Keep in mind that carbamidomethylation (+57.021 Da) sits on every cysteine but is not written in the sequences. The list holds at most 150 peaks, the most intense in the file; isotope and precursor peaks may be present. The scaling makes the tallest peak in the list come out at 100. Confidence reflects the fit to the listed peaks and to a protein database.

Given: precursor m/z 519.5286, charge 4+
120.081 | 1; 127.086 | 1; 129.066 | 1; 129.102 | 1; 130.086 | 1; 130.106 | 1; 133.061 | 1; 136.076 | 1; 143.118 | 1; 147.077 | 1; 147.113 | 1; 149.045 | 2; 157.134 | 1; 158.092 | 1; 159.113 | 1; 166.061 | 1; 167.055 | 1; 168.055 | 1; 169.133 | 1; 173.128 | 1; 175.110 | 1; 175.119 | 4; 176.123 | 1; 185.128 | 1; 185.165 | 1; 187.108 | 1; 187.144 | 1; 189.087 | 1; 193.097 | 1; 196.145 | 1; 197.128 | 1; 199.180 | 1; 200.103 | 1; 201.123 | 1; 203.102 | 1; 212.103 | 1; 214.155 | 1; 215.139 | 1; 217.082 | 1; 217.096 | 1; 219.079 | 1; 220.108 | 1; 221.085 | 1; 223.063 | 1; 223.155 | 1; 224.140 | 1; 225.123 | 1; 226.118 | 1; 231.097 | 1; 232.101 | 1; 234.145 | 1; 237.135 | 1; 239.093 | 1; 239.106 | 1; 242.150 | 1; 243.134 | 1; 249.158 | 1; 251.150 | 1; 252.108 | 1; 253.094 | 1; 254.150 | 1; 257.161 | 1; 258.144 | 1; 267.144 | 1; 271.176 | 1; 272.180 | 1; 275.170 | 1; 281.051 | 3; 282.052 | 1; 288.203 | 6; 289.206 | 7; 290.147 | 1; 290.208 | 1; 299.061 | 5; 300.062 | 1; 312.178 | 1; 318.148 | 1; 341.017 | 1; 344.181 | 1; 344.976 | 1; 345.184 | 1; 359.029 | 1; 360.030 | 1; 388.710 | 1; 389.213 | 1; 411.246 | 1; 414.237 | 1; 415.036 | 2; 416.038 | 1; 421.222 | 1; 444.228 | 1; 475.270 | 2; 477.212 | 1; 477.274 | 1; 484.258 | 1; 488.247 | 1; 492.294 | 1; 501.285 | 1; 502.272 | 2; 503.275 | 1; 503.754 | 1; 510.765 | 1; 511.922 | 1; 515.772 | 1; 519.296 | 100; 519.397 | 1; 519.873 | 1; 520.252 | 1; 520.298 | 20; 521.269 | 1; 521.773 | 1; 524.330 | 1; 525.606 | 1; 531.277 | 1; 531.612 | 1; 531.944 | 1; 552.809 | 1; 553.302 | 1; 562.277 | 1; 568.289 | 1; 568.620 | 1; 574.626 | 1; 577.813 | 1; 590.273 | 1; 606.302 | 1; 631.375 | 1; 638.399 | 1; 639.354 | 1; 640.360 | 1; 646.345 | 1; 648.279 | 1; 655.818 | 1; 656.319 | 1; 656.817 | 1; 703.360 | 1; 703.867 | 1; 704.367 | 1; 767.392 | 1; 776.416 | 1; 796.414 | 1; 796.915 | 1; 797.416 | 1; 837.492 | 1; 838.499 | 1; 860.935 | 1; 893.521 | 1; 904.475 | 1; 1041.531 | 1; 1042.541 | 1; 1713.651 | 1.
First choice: QILESVNHIHQHDIVHR [0.99]
Formula: C90H143N31O26
Calculated mass: 2074.0821 Da
Precursor error: +1.6 ppm
Matched intensity: 9%
Bond coverage: 15 of 16
Source protein: Calcium/calmodulin-dependent protein kinase type II subunit gamma (CAMK2G, Q13555)
Organism: Homo sapiens
Neutral mass: 2074.085 Da
Termini: one end was not made by the enzyme
Residues the ladder does not order: Q1-I2
Explained peaks:
mz,ion
175.119,y1
502.272,y12 3+
176.123,y1 isotope
639.354,y5
214.155,a2
524.330,y4
776.416,y6
796.915,y13 2+ isotope
1041.531,y8
411.246,y3
797.416,y13 2+ 2nd isotope
796.414,y13 2+
312.178,y2
1042.541,y8 isotope
158.092,y1-NH3
646.345,y10 2+
388.710,y6 2+
577.813,y9 2+
904.475,y7
703.360,y11 2+
640.360,y5 isotope
521.269,y8 2+
242.150,b2
531.277,y13 3+
703.867,y11 2+ isotope
767.392,b7-NH3
389.213,y6 2+ isotope
444.228,y7-NH3 2+
224.140,b2-H2O
704.367,y11 2+ 2nd isotope
531.944,y13 3+ 2nd isotope
553.302,b5-H2O
860.935,y14 2+
521.773,y8 2+ isotope
531.612,y13 3+ isotope
225.123,b2-NH3

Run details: The sample derives from Homo sapiens. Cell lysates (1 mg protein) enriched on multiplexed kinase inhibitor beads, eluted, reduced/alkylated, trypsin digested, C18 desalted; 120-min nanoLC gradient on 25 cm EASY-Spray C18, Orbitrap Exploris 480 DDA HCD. Recorded for this sample: strain: SMS-CTR; material: rhabdomyosarcoma cell line; genotype: HRAS Q61K mutant; extract: multiplexed kinase inhibitor bead enrichment. The sample was digested using trypsin. MS2 fragmentation method: HCD.